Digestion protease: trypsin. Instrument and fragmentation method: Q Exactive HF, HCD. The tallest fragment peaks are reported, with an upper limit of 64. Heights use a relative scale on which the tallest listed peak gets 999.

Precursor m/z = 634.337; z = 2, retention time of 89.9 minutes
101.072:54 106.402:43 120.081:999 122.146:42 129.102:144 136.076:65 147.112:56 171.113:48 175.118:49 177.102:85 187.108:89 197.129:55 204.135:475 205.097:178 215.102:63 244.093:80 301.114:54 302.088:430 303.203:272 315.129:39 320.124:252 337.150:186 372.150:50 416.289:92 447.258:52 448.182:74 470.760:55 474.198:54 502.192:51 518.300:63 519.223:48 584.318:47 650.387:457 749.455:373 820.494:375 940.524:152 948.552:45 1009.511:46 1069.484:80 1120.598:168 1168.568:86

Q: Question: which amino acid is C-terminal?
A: Residue: lysine (K).

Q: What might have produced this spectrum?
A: FGDQAVSFLVGK [99%]

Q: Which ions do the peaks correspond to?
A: 101.072 Q immonium, 120.081 F immonium, 129.102 y(1)-H2O+, 147.112 y(1)+, 171.113 AV internal, 177.102 a(2)+, 187.108 y(2)-NH3+, 204.135 y(2)+, 205.097 b(2)+, 244.093 DQ internal, 301.114 GDQ internal, 303.203 y(3)+, 315.129 DQA internal, 320.124 b(3)+, 372.150 GDQA internal, 416.289 y(4)+, 447.258 VSFL internal, 448.182 b(4)+, 502.192 b(5)-NH3+, 519.223 b(5)+, 650.387 y(6)+, 749.455 y(7)+, 820.494 y(8)+, 948.552 y(9)+, 1120.598 y(11)+

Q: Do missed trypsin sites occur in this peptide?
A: There are none.

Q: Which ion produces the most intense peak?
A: The ion observed at m/z 120.081 is F immonium. It represents the immonium ion of phenylalanine.

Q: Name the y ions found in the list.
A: y1, y2, y3, y4, y6, y7, y8, y9 and y11.

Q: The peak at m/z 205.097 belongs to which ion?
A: The ion at m/z 205.097 is b(2)+, corresponding to the first 2 residues (FG), charge 1+.